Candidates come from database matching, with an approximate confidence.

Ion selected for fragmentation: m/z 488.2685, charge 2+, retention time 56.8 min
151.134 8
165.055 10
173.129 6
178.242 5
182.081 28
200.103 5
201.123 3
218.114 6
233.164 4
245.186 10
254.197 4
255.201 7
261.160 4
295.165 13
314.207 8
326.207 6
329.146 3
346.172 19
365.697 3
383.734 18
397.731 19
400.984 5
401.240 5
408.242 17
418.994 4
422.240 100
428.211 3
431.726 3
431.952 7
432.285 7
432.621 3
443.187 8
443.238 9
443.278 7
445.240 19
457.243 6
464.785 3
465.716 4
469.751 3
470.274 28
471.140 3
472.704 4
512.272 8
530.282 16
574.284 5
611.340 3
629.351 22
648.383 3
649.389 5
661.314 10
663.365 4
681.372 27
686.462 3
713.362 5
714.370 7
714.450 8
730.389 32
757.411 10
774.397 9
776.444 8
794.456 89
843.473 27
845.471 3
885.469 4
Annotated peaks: y1 (182.08); y2 (295.17); b6-H2O (663.37); b6 (681.37); b7-H2O (776.44); b7 (794.46)
Likeliest peptide: LPGWNLIY
Confidence: 90%
Modified residues: none
Molecular formula: C49H70N10O11
Monoisotopic mass: 974.5226 Da
Source protein: ATP-dependent RNA helicase A (DHX9, Q08211)
Observed mass: 974.522 Da
Residues whose order the peaks leave open: L1-L6

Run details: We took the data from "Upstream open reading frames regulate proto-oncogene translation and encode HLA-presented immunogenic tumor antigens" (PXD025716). The material is from Homo sapiens. Sample conditions: material: CD34-enriched hematopoietic progenitor cells from mobilized blood; clinical group: benign (no hematological malignancy); extract: HLA class I peptides (W6/32 immunoaffinity); method: nano-LC-MS/MS, Orbitrap Fusion Lumos, CID, positive. The peptides were not produced by a protease digestion step. MS/MS fragmentation: CID.